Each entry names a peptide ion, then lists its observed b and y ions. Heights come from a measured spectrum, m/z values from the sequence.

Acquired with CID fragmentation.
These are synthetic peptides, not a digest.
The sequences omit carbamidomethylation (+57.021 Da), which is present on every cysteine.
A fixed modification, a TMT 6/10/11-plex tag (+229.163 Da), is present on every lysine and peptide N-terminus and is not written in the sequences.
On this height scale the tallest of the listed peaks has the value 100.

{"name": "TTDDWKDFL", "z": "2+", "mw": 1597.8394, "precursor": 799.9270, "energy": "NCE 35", "moz": [331.218, 432.266, 547.292, 603.332, 660.845, 662.319, 734.380, 751.455, 848.399, 937.534, 1052.561, 1167.588, 1268.636], "intensity": [2.0, 1.0, 21.0, 8.0, 100.0, 36.0, 16.0, 3.0, 1.0, 32.0, 17.0, 3.0, 3.0], "annotation": ["b1", "b2", "b3", "b6^2", "b7^2", "b4", "b8^2", "y4", "b5", "y5", "y6", "y7", "y8"]}

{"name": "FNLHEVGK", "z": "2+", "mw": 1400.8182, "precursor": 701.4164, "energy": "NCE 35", "moz": [376.276, 377.239, 399.737, 433.297, 435.737, 456.279, 485.271, 491.282, 513.782, 532.366, 604.366, 661.408, 741.424, 798.467, 870.467, 911.551, 969.536, 1025.594, 1026.557], "intensity": [19.0, 27.0, 4.0, 76.0, 2.0, 1.0, 2.0, 59.0, 4.0, 100.0, 63.0, 71.0, 50.0, 98.0, 85.0, 24.0, 42.0, 34.0, 25.0], "annotation": ["y1", "b1", "y5^2", "y2", "b5^2", "y6^2", "b6^2", "b2", "b7^2", "y3", "b3", "y4", "b4", "y5", "b5", "y6", "b6", "y7", "b7"]}

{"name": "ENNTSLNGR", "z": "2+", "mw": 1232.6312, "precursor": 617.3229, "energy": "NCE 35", "moz": [175.119, 230.137, 232.140, 346.183, 359.213, 381.199, 438.220, 459.267, 473.256, 546.299, 587.299, 647.347, 688.346, 761.390, 775.378, 875.433, 888.462, 1002.505, 1059.527], "intensity": [4.0, 34.0, 5.0, 5.0, 21.0, 2.0, 3.0, 14.0, 100.0, 18.0, 53.0, 15.0, 21.0, 12.0, 35.0, 38.0, 29.0, 18.0, 22.0], "annotation": ["y1", "y4^2", "y2", "y3", "b1", "y7^2", "y8^2", "y4", "b2", "y5", "b3", "y6", "b4", "y7", "b5", "y8", "b6", "b7", "b8"]}